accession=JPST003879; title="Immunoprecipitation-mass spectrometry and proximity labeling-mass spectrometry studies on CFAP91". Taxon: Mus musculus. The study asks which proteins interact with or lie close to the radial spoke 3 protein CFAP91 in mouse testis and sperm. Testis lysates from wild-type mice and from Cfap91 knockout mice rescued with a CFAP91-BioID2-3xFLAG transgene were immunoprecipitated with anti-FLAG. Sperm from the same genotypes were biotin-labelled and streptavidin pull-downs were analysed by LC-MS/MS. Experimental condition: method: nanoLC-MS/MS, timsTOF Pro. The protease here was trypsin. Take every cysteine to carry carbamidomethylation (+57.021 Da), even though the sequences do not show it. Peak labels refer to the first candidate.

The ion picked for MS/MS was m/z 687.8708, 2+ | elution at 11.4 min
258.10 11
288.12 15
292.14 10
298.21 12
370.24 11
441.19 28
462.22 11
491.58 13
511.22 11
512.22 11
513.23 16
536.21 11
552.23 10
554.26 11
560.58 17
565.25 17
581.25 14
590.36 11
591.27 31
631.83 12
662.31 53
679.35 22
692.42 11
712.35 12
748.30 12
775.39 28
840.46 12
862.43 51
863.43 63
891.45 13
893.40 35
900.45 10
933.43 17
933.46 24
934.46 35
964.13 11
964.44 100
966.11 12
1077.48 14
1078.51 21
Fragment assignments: {"964.44": "y8", "893.40": "y7", "679.35": "precursor-NH3 2+"}
First choice: LAIIASELQECK
Est. probability: 0.60
Close rivals: something unlisted, 0.40